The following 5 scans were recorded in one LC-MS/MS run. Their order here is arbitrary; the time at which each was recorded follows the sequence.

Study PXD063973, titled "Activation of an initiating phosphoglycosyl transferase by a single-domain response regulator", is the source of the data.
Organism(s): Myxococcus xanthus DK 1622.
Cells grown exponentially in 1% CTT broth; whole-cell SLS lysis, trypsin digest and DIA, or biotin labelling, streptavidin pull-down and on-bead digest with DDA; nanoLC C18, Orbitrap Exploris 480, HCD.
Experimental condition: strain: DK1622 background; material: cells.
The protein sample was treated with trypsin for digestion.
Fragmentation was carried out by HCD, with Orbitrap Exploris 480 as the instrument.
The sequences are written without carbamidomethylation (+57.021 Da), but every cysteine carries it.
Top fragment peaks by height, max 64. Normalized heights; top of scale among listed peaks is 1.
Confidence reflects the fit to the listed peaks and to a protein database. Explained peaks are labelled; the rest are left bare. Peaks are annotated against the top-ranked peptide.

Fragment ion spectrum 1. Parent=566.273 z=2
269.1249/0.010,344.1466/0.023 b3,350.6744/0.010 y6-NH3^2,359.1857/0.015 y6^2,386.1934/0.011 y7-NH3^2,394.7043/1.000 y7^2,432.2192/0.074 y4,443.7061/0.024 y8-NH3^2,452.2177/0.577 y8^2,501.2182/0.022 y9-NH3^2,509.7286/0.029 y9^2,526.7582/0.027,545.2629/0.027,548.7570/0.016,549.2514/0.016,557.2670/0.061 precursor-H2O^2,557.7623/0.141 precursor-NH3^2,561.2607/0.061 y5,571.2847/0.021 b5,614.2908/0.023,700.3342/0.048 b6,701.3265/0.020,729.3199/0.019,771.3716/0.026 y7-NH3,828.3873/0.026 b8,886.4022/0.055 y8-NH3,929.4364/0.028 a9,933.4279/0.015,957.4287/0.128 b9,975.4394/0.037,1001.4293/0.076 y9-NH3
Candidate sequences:
* LDDAREGAER (almost certain, 99%)
RT: 10.9 min

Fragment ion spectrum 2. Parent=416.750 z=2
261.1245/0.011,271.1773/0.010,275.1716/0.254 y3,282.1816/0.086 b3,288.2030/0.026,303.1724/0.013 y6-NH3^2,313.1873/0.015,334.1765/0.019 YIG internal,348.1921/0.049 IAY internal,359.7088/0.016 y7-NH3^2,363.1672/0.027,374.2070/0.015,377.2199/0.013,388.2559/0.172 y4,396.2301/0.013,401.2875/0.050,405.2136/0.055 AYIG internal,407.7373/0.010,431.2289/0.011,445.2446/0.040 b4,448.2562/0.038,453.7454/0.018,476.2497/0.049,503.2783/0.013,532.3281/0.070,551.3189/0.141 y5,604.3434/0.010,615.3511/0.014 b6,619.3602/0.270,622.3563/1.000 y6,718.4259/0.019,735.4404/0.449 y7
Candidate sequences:
* PIAYIGAK (almost certain, 99%)
RT: 22.9 min

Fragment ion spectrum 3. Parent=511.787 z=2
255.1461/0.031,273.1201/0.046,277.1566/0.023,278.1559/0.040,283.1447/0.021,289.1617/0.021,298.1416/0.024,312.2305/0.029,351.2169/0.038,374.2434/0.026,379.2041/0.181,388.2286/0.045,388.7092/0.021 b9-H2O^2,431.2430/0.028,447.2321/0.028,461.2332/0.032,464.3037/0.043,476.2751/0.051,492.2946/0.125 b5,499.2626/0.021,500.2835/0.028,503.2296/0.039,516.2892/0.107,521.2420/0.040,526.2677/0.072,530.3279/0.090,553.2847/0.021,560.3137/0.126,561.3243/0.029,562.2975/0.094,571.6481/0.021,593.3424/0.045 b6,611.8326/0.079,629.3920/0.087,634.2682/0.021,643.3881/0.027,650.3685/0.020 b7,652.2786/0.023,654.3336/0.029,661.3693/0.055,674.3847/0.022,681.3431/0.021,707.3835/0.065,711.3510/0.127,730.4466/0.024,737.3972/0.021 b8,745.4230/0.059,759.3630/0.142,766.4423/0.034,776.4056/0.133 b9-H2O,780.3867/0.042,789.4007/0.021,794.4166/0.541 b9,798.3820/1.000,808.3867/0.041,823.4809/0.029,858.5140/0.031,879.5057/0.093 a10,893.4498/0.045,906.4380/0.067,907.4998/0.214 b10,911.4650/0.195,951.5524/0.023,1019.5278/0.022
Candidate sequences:
* GLAHITGSGIP (almost certain, 99%)
RT: 21.9 min

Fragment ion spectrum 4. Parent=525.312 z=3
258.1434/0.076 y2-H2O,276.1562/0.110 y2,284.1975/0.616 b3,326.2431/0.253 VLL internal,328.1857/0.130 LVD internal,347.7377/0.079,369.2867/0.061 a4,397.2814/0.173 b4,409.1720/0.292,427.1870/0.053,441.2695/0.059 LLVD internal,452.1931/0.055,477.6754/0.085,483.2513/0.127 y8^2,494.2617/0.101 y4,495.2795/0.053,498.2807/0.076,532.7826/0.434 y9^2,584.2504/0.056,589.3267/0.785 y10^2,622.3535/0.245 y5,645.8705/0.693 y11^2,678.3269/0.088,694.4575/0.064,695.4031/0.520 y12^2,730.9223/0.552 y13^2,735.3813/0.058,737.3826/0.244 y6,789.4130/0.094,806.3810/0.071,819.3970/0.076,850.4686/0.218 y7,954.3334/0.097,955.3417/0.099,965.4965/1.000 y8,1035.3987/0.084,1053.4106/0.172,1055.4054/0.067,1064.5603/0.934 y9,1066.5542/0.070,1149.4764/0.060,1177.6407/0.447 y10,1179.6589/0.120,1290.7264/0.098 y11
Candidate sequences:
* IAVLLVDIDKFAEK (almost certain, 99%)
RT: 34.1 min

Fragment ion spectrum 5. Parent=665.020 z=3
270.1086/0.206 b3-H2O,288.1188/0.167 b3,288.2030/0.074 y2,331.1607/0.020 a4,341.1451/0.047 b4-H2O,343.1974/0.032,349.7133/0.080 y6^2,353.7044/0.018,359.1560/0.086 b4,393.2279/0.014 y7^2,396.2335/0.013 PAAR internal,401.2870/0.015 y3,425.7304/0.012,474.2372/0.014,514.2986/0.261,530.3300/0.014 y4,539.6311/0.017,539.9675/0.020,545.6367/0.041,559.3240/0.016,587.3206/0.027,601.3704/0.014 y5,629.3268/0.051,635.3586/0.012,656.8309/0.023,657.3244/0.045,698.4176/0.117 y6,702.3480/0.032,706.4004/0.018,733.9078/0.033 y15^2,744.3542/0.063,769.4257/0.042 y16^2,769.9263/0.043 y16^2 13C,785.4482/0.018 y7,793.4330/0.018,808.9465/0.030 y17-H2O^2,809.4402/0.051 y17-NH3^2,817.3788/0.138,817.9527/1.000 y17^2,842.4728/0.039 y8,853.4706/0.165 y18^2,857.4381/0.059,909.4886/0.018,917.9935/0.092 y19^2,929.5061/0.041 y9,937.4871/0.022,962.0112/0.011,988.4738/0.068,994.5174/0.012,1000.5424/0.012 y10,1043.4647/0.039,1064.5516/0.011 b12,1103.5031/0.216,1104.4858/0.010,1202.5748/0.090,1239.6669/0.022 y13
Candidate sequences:
* ASEAPAARPAAASGSPAELLR (almost certain, 99%)
RT: 20.1 min